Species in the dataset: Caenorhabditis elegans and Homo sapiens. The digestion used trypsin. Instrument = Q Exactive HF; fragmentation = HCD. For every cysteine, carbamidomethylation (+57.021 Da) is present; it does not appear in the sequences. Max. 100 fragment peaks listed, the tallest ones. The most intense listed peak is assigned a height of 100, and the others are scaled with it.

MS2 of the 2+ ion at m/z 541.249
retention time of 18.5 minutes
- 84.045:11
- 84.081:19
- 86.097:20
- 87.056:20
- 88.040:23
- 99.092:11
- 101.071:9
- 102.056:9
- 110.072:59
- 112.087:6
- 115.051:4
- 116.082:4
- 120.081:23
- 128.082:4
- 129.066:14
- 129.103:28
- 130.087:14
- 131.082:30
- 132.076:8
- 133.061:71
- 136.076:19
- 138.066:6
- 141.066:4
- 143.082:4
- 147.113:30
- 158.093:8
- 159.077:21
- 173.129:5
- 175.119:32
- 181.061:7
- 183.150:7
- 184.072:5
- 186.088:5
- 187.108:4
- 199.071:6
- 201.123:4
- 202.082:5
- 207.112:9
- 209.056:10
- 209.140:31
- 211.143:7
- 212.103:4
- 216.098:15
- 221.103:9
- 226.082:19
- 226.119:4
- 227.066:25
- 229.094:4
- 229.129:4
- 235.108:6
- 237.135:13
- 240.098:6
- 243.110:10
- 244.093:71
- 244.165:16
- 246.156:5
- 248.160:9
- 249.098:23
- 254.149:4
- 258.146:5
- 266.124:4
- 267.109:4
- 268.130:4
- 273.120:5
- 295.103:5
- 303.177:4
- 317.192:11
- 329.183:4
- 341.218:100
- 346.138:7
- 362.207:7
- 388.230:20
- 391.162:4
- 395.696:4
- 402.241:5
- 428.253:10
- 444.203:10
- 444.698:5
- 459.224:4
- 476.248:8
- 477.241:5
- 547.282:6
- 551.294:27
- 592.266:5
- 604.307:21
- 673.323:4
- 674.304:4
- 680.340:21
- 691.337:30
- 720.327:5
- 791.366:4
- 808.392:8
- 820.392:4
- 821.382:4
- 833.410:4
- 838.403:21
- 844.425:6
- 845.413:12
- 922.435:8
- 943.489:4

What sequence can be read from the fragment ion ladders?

The precursor, m/z 541.249 with charge state 2+, has neutral mass 1080.483 Da.

y-ion ladder, read starting at the C-terminus, from H2O plus a proton (19.018):
y1 147.113: +128.095 = K
y2 248.160: +101.047 = T
y3 362.207: +114.047 = N
y4 476.248: +114.041 = N
y5 547.282: +71.034 = A
y6 604.307: +57.025 = G
y7 691.337: +87.030 = S
y8 838.403: +147.066 = F
Subtracting the last y ion from MH+: 243.09 = a gap, perhaps D + Q, or E + N, or G + W

b series read N-terminus first; origin at a proton (1.007):
b2 244.093: +243.086 = a gap, perhaps D + Q, or E + N, or G + W
b3 391.162: +147.069 = F

Result: <gap 243.086>FSGANNTK, incomplete where a mass is shown.

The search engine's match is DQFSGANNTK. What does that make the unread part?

DQ weighs 243.086, for the gap of 243.086.
Its calculated mass is 1080.484 Da, and the precursor gives 1080.483.

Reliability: almost certain
Labelled peaks: 84.045 [imm. Q-NH3], 84.081 [imm. K-NH3], 87.056 [imm. N], 88.040 [a1], 101.071 [imm. Q], 120.081 [imm. F], 129.103 [y1-H2O], 130.087 [y1-NH3], 147.113 [y1], 216.098 [a2], 226.082 [b2-H2O], 227.066 [b2-NH3], 243.110 [int. GAN], 244.093 [b2], 248.160 [y2], 362.207 [y3], 391.162 [b3], 459.224 [y4-NH3], 476.248 [y4], 547.282 [y5], 604.307 [y6], 673.323 [y7-H2O], 674.304 [y7-NH3], 691.337 [y7], 820.392 [y8-H2O], 821.382 [y8-NH3], 838.403 [y8]
Looks chimeric with: SANQEYAAAR [z=2] - 159.077 [b2], 175.119 [y1], 246.156 [y2], 273.120 [b3], 317.192 [y3], 388.230 [y4], 551.294 [y5], 680.340 [y6], 808.392 [y7], 922.435 [y8]